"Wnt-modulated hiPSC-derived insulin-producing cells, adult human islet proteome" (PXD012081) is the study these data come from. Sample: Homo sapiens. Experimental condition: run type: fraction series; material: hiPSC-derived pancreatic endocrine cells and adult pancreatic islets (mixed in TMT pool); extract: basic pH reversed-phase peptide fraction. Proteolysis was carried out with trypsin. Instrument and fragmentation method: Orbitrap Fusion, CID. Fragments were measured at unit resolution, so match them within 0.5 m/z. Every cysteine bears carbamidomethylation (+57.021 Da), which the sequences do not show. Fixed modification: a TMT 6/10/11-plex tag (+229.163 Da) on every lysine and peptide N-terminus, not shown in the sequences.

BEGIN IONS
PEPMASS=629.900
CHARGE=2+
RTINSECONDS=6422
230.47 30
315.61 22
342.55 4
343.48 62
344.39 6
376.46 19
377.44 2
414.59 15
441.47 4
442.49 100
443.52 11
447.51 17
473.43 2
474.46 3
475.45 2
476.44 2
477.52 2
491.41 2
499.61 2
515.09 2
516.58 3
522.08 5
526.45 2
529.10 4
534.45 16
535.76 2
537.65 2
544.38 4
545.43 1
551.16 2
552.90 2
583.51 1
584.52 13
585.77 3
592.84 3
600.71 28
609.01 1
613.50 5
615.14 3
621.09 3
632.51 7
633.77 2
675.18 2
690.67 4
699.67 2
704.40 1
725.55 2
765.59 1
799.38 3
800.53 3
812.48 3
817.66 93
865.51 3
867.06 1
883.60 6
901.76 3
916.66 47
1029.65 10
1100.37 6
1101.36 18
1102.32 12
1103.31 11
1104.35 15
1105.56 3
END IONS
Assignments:
y1: 376.46
y2: 447.51
y3: 534.45
y5: 817.66
y6: 916.66
b1: 343.48
b2: 442.49
b4: 725.55
b6: 883.60
y3-H2O: 516.58
y4-H2O: 613.50
y5-NH3: 800.53
a2: 414.59
parent-H2O^2: 621.09
y1 13C: 377.44
b2 13C: 443.52
Candidates, best first:
#1 LVWPSAK (0.90)
Molecular formula: C55[13C]8H101N11[15N]2O13 | Calculated monoisotopic mass: 1257.7851 Da | Protein's organism: Homo sapiens | Precursor neutral mass: 1257.785 Da | Stretches of unproven order: W3-P4